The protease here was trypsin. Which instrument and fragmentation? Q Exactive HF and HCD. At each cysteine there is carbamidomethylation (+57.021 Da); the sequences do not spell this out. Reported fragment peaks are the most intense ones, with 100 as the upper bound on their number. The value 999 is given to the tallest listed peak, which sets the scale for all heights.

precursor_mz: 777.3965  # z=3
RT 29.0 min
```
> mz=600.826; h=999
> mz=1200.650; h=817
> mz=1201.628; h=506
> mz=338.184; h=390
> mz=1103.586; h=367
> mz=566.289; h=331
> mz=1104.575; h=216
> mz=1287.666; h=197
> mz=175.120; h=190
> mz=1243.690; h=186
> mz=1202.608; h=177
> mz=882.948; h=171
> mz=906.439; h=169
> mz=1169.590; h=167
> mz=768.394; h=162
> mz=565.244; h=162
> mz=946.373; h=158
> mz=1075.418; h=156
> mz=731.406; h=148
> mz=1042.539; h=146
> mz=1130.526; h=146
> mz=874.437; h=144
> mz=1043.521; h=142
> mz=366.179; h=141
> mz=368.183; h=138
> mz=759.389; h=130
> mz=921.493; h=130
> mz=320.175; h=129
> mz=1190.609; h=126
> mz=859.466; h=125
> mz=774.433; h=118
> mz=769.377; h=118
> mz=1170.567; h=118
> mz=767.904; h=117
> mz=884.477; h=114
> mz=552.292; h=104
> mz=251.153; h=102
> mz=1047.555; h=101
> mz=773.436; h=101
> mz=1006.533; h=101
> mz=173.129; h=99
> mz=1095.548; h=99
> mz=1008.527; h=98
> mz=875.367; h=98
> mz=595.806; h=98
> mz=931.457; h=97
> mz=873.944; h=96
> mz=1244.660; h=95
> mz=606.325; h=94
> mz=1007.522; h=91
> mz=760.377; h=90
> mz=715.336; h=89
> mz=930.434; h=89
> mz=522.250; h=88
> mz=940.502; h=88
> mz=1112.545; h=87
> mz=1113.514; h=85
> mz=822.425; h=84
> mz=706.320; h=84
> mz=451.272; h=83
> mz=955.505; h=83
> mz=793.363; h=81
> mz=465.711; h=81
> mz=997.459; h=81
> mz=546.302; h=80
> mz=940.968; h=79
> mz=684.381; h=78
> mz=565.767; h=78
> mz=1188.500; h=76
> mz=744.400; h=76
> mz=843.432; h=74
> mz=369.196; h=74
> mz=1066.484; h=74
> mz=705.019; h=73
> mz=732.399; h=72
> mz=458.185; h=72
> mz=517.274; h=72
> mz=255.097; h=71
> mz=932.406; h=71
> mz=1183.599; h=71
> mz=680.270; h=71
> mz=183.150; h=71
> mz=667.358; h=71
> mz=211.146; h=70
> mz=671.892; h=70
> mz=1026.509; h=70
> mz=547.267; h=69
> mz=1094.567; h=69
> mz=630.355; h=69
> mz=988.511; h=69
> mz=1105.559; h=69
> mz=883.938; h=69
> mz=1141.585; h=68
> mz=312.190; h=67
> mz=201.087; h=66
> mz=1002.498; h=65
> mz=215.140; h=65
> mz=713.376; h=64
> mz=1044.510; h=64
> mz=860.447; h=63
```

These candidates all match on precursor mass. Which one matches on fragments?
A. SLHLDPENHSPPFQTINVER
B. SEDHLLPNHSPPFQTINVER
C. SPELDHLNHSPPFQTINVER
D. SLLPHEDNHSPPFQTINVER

A

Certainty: firm, 99%
Assignments:
| m/z | ion |
|---|---|
| 173.129 | a2 |
| 175.120 | y1 |
| 215.140 | int TI |
| 251.153 | int LH |
| 320.175 | b3-H2O |
| 338.184 | b3 |
| 366.179 | int HLD |
| 451.272 | b4 |
| 517.274 | y4 |
| 522.250 | b9²⁺ |
| 552.292 | y9²⁺ |
| 565.767 | b10²⁺ |
| 566.289 | b5 |
| 600.826 | y10²⁺ |
| 630.355 | y5 |
| 731.406 | y6 |
| 859.466 | y7 |
| 873.944 | y15-H2O²⁺ |
| 874.437 | y15-NH3²⁺ |
| 882.948 | y15²⁺ |
| 906.439 | b8 |
| 931.457 | y16-H2O²⁺ |
| 988.511 | y8-H2O |
| 1006.533 | y8 |
| 1103.586 | y9 |
| 1113.514 | b10-NH3 |
| 1130.526 | b10 |
| 1183.599 | y10-NH3 |
| 1200.650 | y10 |
| 1287.666 | y11 |